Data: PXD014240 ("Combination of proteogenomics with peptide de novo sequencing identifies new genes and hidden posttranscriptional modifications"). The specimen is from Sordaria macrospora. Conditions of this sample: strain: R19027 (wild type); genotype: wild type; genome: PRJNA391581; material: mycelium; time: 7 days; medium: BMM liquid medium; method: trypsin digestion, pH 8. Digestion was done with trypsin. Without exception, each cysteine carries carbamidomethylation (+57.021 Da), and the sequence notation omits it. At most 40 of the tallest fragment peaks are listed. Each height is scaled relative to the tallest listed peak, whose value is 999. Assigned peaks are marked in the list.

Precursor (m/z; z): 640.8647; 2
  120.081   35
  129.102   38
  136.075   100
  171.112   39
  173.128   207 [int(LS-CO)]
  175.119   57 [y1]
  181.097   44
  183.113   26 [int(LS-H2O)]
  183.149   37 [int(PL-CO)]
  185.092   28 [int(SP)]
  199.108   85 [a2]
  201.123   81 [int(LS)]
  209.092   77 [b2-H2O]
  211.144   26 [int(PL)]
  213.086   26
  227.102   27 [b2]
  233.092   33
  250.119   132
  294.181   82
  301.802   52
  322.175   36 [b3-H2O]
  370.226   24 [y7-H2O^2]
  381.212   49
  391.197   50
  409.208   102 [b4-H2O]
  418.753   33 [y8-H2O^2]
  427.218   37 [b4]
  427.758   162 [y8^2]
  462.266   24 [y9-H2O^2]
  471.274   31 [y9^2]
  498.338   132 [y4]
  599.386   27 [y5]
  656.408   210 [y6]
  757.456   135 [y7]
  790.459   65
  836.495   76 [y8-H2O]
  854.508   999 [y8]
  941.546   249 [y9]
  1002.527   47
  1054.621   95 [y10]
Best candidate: EPLSPTGTPLIR
Estimated confidence: very high
Lower-ranked matches: none close
Modifications: none
Elemental formula: C57H97N15O18
Calculated mass: 1279.7136 Da
Error: +1.0 ppm
Bonds covered: 8 of 11
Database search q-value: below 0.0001
Protein: Stress response protein NST1 (SMACR_03766, A0A8S8ZJN5)
Neutral mass: 1279.715 Da
Stretches of unproven order: E1-P2, P9-I11